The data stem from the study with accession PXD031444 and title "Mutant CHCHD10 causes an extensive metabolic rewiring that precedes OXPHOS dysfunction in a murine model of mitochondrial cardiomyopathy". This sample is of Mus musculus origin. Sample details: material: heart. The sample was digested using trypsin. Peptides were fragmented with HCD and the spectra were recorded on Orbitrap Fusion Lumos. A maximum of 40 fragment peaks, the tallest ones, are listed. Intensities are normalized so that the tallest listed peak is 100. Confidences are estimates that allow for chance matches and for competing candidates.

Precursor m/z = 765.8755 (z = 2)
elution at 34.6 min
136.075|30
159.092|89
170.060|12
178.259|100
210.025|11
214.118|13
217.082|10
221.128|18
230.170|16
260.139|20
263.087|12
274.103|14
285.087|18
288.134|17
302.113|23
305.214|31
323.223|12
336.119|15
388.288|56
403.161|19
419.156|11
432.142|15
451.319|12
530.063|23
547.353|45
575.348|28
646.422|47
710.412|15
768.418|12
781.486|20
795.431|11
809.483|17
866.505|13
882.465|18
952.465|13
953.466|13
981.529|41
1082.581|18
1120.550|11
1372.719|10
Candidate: VNK[+304.2071]YGDTWDE, very high, 99%
Mods: a TMTpro tag on K3; Calculated monoisotopic mass: 1529.7323 Da; Precursor mass error: +2.7 ppm; Matched intensity: 44%; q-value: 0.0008; Species: Mus musculus; Observed mass: 1529.736 Da
Fragment ions: 136.08 [immonium Y], 159.09 [immonium W], 214.12 [b2], 263.09 [y2], 274.10 [internal GDT], 305.21 [tag ion], 336.12 [internal YGD], 403.16 [internal DTW], 646.42 [b3], 710.41 [internal NK[+304.2071]Y], 768.42 [internal K[+304.2071]YGD], 781.49 [a4], 809.48 [b4], 866.51 [b5], 981.53 [b6], 1082.58 [b7]